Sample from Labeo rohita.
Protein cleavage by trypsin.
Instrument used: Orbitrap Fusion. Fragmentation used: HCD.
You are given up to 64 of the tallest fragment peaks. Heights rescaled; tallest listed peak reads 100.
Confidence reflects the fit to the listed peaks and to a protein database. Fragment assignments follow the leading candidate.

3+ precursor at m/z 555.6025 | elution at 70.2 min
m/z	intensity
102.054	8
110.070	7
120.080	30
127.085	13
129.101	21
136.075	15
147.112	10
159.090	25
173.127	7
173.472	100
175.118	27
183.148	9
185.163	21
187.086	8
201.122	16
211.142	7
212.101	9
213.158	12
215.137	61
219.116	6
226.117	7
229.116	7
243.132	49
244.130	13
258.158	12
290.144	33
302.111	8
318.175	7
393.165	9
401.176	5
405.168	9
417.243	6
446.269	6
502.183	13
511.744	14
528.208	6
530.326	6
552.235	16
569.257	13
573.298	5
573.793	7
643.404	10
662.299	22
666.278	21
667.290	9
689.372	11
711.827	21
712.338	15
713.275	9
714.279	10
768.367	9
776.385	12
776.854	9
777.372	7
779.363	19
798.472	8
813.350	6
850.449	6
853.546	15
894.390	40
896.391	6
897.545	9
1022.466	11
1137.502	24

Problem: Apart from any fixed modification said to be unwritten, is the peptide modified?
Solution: No.

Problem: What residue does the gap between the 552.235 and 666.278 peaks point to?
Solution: Taking the difference yields 114.043, in agreement with asparagine (N), residue mass 114.043.

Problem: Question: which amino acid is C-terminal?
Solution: R = arginine.

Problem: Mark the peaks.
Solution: 175.118: y1 +R | 290.144: y2 +D | 405.168: y3 +D | 552.235: y4 +F | 666.278: y5 +N | 779.363: y6 +L | 894.390: y7 +D | 511.744: y8^2 +K | 1137.502: y9 +D | 569.257: y9^2 | 662.299: y10^2 +W | 711.827: y11^2 +V | 243.132: b2 +LE | 215.137: a2 | 201.122: internal EV-CO | 229.116: internal EV | 302.111: internal WD | 401.176: internal VWD | 102.054: E immonium | 120.080: F immonium | 159.090: W immonium

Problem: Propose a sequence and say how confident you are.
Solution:
#1 LEVWDKDLNFDDR 99%

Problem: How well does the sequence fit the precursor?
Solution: Theoretical m/z 555.6020; mass error +0.9 ppm.

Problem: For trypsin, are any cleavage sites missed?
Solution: The peptide has 1, after K6.

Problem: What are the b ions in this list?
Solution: b2.

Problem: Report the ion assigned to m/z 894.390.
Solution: m/z 894.390 is identified as y7, representing the last 7 residues (DLNFDDR), charge 1+.